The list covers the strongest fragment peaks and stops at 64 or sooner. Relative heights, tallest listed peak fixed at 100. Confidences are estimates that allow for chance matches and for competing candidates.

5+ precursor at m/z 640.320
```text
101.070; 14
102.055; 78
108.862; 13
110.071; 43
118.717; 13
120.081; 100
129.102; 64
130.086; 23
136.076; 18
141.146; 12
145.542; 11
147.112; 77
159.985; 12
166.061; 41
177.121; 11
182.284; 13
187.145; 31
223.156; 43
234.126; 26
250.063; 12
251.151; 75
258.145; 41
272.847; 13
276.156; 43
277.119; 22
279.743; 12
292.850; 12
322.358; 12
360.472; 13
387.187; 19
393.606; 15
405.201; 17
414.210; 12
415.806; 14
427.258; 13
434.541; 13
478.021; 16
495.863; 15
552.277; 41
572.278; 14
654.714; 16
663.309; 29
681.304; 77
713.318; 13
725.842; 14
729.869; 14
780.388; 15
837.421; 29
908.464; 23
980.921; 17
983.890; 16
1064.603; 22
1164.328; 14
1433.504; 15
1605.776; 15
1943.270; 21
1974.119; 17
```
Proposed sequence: LHYFNARGRM(+15.99)ESTRWLLAAAGVEFEEK
Probability correct: 90%
Mods: oxidation on M10
Formula: C143H217N41O41S
Monoisotopic mass: 3196.5876 Da
Intensity explained: 55%
Protein match: Glutathione S-transferase A1 (GSTA1, P08263)
Residues: 7-33
Neutral mass: 3196.564 Da
Stretches of unproven order: L1-H2, F4-G21, E23-F24
Ions assigned: 102.055 = immonium E, 110.071 = immonium H, 120.081 = immonium F, 129.102 = y1-H2O, 130.086 = y1-NH3, 136.076 = immonium Y, 147.112 = y1, 223.156 = a2, 251.151 = b2, 258.145 = y2-H2O, 276.156 = y2, 277.119 = EF internal, 387.187 = y3-H2O, 405.201 = y3, 414.210 = b3, 663.309 = y5-H2O, 681.304 = y5, 780.388 = y6

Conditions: The sample material stems from Homo sapiens. Cleaved with trypsin. Dissociation method: HCD.